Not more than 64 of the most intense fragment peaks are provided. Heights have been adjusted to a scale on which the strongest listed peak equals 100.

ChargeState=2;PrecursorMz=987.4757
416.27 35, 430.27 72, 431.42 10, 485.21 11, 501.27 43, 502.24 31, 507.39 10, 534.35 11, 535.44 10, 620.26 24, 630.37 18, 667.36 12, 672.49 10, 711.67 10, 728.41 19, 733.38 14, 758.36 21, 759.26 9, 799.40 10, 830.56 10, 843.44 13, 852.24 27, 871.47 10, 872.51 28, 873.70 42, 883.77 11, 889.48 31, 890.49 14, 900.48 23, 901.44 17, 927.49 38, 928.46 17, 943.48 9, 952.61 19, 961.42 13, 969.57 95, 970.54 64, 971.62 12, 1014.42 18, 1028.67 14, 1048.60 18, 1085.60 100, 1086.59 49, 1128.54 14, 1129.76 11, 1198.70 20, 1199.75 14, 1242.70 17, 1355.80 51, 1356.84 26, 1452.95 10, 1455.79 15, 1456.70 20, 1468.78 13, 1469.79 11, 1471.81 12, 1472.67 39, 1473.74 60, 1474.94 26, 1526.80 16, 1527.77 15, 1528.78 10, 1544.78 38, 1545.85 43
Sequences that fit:
1. EVNC(cam)C(cam)LIGQTAQVAPADK: 99%
PTMs: carbamidomethylation on C4 and carbamidomethylation on C5 | Elemental formula: C81H136N24O29S2 | Calculated monoisotopic mass: 1972.9346 Da | Source protein: thymidine phosphorylase (pdp, Q1D0H5) | Location: 145-162 | Species: Myxococcus xanthus
Explained peaks: 1085.60 is y11, 430.27 is y4, 1473.74 is b13, 1086.59 is y11 M+1, 501.27 is y5, 1545.85 is b14 M+1, 873.70 is y16 2+, 1544.78 is b14, 889.48 is b7, 1474.94 is b13 M+1, 900.48 is y9, 758.36 is b6-H2O, 1456.70 is b13-NH3, 1198.70 is y12, 728.41 is y7, 901.44 is y9 M+1, 1526.80 is b14-H2O, 1455.79 is b13-H2O, 1028.67 is y10, 890.49 is b7 M+1, 1199.75 is y12 M+1, 1471.81 is y14, 485.21 is b4-H2O, 431.42 is y4 M+1, 871.47 is b7-H2O, 799.40 is y8

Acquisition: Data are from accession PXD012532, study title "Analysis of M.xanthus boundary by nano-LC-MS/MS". Sample from Myxococcus xanthus DK 1622. Sample conditions: strain: DK1622; material: colony cells from interaction zone; medium: CTT agar (1.5%); pairing: wild type with wild type (non-boundary); genotype: wild type. Digestion was done with trypsin. The instrument was LTQ Orbitrap Velos, and the fragmentation method was CID. Expect fragment mass errors of up to 0.5 m/z.